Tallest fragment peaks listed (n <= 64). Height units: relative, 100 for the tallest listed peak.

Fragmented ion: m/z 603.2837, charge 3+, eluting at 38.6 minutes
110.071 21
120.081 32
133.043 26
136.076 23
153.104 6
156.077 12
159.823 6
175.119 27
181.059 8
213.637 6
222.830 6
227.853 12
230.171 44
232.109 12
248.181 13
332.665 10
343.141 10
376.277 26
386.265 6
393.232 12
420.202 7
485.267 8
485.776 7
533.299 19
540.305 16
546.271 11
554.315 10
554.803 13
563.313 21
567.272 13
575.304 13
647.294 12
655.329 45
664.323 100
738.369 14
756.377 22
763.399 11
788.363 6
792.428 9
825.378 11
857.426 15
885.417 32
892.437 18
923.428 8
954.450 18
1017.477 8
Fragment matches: [(120.08, "imm. F"), (133.04, "imm. C(cam)"), (136.08, "imm. Y"), (175.12, "y1"), (230.17, "intact tag"), (332.67, "y5++"), (343.14, "internal PMN"), (393.23, "b1"), (540.31, "b2"), (567.27, "y4"), (647.29, "y5-NH3"), (655.33, "b3"), (664.32, "y5"), (738.37, "b4-H2O"), (756.38, "b4"), (763.40, "y6"), (857.43, "a5"), (885.42, "b5"), (923.43, "y7")]
Match: [TMT6plex]-YFDTEC[Carbamidomethyl]VPMNFR 99%
Elemental formula: C78[13C]4H119N18[15N]O23S2; Precursor mass error: +1.1 ppm; Share of listed intensity explained: 60%; Backbone bonds with an ion: 9 of 11; Source protein: Protein Z-dependent protease inhibitor (SERPINA10, Q9UK55); Precursor neutral mass: 1806.829 Da; Residues whose order the peaks leave open: M9-F11

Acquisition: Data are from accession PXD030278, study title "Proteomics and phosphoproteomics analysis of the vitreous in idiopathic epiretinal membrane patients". Sample species: Homo sapiens. Recorded for this sample: material: vitreous humor. Enzyme: trypsin. Fragment spectra were generated by HCD and measured on Orbitrap Exploris 480.